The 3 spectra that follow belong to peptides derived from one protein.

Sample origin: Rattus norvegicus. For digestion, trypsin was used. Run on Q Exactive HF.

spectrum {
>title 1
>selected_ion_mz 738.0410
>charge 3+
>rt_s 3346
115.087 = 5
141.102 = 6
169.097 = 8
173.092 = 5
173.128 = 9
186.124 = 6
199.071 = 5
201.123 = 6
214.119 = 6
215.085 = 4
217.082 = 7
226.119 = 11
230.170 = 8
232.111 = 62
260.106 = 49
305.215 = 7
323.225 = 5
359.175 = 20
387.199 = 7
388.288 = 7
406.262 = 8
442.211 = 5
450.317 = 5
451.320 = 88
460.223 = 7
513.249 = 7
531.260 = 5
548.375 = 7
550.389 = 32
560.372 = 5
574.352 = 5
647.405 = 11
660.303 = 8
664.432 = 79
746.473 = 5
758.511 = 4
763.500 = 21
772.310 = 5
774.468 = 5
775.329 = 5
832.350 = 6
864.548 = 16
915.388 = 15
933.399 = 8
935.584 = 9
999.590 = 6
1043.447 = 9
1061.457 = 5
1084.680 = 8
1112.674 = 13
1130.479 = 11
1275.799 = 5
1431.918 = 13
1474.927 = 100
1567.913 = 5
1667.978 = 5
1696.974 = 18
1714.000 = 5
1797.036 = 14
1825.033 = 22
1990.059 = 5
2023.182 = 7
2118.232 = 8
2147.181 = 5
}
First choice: C(cam)VVTAEDGTQSEATVNVK(tmtpro) [confident, 99%]
Fragment assignments:
- y1, 451.32
- y3, 664.43
- a2, 232.11
- b2, 260.11
- y2, 550.39
- y4, 763.50
- b3, 359.18
- y5, 864.55
- b9-H2O, 915.39
- b11-H2O, 1130.48
- y3-NH3, 647.41
- y6, 935.58
- b10-H2O, 1043.45
- int VT-CO, 173.13
- b9, 933.40
- b6, 660.30
- tag ion, 305.22
- b5-H2O, 513.25
- int SE, 217.08
- b4, 460.22
- b8, 832.35
- int VT, 201.12
- int VN-CO, 186.12
- int VN, 214.12
- b10, 1061.46
- b4-H2O, 442.21
- b7, 775.33
- b5, 531.26
- y4-NH3, 746.47
- int TA, 173.09
- int SE-H2O, 199.07

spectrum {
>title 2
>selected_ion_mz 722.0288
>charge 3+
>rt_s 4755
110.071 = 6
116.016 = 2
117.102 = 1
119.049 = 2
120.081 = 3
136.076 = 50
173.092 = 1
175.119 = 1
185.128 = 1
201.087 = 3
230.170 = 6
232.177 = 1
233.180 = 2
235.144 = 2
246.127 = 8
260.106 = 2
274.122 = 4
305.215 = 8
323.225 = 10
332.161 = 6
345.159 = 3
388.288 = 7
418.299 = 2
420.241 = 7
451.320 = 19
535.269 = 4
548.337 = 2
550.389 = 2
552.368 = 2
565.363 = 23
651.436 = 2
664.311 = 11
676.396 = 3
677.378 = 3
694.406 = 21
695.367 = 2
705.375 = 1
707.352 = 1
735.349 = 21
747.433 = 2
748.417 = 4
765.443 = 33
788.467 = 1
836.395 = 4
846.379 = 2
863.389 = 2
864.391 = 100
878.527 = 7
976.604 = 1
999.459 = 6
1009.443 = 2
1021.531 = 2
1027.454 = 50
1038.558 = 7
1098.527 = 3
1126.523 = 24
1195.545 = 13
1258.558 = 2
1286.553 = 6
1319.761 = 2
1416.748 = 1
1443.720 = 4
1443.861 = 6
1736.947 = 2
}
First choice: (tmtpro)-N(deam)DEAEYVC(cam)IAENK(tmtpro) [confident, 99%]
Fragment assignments:
- b5, 864.39
- b6, 1027.45
- imm(Y), 136.08
- y4, 765.44
- b7, 1126.52
- y2, 565.36
- y3, 694.41
- b4, 735.35
- y1, 451.32
- b3, 664.31
- tag ion, 305.22
- int C(cam)I-CO, 246.13
- y5, 878.53
- b1, 420.24
- y6, 1038.56
- a6, 999.46
- b8, 1286.55
- b2, 535.27
- a5, 836.40
- int C(cam)I, 274.12
- y4-NH3, 748.42
- y3-H2O, 676.40
- int EA, 201.09
- y3-NH3, 677.38
- a7, 1098.53
- int C(cam)IA, 345.16
- int VC(cam), 260.11
- y2-NH3, 548.34
- b5-H2O, 846.38
- a8, 1258.56
- b6-H2O, 1009.44
- y6-NH3, 1021.53
- y4-H2O, 747.43
- int EA-CO, 173.09
- int IA, 185.13
- a4, 707.35

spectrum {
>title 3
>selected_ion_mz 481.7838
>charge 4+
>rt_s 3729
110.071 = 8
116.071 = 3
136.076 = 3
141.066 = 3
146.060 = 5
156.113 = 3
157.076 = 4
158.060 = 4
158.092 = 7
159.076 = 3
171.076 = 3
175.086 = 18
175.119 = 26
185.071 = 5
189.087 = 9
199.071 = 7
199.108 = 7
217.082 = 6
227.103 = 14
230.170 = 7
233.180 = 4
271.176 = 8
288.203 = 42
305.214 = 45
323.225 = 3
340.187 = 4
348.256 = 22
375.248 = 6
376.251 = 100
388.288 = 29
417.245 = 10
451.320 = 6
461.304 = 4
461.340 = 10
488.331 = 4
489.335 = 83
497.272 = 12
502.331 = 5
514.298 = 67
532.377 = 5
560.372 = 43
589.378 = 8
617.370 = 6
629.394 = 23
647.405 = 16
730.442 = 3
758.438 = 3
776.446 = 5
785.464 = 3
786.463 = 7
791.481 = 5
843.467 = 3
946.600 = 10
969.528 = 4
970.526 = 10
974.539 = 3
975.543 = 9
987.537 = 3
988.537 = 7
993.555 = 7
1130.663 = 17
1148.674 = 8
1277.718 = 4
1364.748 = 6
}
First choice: (tmtpro)-ALASEW(ox)K(tmtpro)PEIR [fairly confident, 90%]
Fragment assignments:
- b1, 376.25
- b2, 489.34
- y4, 514.30
- tag ion, 305.21
- b3, 560.37
- y2, 288.20
- y1, 175.12
- b4-H2O, 629.39
- a1, 348.26
- y6-H2O, 1130.66
- b4, 647.41
- int PE, 227.10
- y4-NH3, 497.27
- y5, 946.60
- a2, 461.34
- y3, 417.25
- int SE-CO, 189.09
- y6, 1148.67
- y2-NH3, 271.18
- int SE-H2O, 199.07
- y1-NH3, 158.09
- int PE-CO, 199.11
- y8, 1364.75
- int SE, 217.08
- b5, 776.45
- a3, 532.38
- int PEI, 340.19
- y7, 1277.72
- int AS-H2O, 141.07
- b5-H2O, 758.44
- int AS, 159.08

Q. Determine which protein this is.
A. Neural cell adhesion molecule 1 (Ncam1, P13596).

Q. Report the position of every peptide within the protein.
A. CVVTAEDGTQSEATVNVK (96-113), NDEAEYVCIAENK (281-293), ALASEWKPEIR (651-661).

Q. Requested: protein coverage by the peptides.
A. The sequence coverage is 42 of 858 residues, equal to 5%.